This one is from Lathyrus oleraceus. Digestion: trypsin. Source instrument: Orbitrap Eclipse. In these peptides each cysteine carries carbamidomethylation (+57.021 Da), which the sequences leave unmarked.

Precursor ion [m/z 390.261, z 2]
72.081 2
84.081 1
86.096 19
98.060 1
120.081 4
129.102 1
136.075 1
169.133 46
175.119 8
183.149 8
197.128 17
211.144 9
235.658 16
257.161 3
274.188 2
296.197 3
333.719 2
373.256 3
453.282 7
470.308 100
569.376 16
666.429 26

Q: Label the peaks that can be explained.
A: 175.12 is y1 | 569.38 is y5 | 666.43 is y6 | 333.72 is y6^2+ | 211.14 is b2 | 183.15 is a2 | 86.10 is imm(L/I)

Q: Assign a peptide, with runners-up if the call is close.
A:
1. IPLPALR (confidence 85%)

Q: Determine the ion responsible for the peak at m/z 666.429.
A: m/z 666.429 = y6; the last 6 residues (PLPALR), charge 1+.

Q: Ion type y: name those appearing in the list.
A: y1, y5 and y6.

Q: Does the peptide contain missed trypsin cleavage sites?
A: Count: 0.

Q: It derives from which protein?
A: Uncharacterized protein (KIW84_050962, A0A9D4WKW9, Pisum sativum), residues 33 to 39.